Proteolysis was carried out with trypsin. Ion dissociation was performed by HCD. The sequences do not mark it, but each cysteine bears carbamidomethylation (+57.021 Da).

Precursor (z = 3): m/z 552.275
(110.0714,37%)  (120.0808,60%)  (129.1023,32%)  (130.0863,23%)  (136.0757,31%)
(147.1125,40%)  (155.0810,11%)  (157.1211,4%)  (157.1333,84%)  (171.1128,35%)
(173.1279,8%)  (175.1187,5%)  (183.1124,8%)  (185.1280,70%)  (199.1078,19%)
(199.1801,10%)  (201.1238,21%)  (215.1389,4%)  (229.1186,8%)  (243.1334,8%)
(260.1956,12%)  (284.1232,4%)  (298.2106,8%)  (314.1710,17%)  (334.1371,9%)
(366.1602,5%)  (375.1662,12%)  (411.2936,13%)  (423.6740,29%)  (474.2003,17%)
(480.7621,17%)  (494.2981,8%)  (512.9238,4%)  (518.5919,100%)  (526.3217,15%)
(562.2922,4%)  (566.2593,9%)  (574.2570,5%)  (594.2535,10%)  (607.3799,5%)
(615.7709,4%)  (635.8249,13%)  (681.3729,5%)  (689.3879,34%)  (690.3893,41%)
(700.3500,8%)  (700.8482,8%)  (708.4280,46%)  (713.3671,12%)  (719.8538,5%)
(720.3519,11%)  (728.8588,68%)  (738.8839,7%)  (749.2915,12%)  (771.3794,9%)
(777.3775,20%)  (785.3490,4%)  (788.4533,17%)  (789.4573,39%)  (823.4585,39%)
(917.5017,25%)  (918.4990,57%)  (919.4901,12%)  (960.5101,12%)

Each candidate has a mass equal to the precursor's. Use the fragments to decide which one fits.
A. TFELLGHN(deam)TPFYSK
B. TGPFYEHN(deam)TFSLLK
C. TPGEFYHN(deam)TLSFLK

(C)
b and y ions matched in the spectrum: 3 for A, 11 for B and 15 for C.

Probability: 0.99
Peak assignments: y1+ (147.11); y2+ (260.20); y4+ (494.30); y5+ (607.38); y6+ (708.43); y7+ (823.46); y8+ (960.51); y8++ (480.76); y9++ (562.29); y10++ (635.82); y11++ (700.35); y12++ (728.86); y13++ (777.38); y13+++ (518.59); b2+ (199.11); b8++ (474.20); y1-H2O+ (129.10); y1-NH3+ (130.09); y12-H2O++ (719.85); y12-NH3++ (720.35); b11-H2O++ (615.77); a2+ (171.11); int(PG) (155.08); int(LS-CO) (173.13); int(LS-H2O) (183.11); int(LS) (201.12); int(TL) (215.14); int(PGE) (284.12); int(GEF) (334.14); int(PGEFY) (594.25); Imm-H (110.07); Imm-F (120.08); Imm-Y (136.08); y11++ iso1 (700.85)